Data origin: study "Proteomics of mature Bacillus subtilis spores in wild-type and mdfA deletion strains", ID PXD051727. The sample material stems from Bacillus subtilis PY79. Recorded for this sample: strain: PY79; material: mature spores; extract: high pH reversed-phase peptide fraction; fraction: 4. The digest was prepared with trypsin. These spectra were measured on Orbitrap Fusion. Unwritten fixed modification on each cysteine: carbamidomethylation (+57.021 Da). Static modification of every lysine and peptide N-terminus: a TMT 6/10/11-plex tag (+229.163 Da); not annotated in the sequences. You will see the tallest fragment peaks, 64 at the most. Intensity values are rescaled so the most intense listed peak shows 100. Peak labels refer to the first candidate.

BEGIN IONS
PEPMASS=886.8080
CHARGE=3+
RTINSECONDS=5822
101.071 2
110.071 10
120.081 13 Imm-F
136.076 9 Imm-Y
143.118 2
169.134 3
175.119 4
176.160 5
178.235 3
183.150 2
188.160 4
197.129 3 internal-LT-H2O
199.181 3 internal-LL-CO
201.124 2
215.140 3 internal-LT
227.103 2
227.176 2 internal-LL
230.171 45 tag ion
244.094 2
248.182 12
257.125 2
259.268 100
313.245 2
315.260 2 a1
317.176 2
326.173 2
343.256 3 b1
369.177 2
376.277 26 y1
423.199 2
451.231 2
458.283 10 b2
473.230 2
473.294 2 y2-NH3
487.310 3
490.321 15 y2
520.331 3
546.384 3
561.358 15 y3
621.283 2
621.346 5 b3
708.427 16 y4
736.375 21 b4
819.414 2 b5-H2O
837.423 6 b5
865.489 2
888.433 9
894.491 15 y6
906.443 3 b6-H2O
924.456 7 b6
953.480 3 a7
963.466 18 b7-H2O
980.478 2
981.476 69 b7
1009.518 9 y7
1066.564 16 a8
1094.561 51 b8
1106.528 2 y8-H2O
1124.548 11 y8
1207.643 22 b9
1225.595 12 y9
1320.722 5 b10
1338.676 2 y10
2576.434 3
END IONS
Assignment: LDYDTSGLLLLTN(deam)DGEFANK
Reliability: 99%
Mods: deamidation on N13
Monoisotopic mass: 2657.3842 Da
Share of listed intensity explained: 69%
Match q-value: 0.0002
Organism: Bacillus subtilis
Measured neutral mass: 2657.402 Da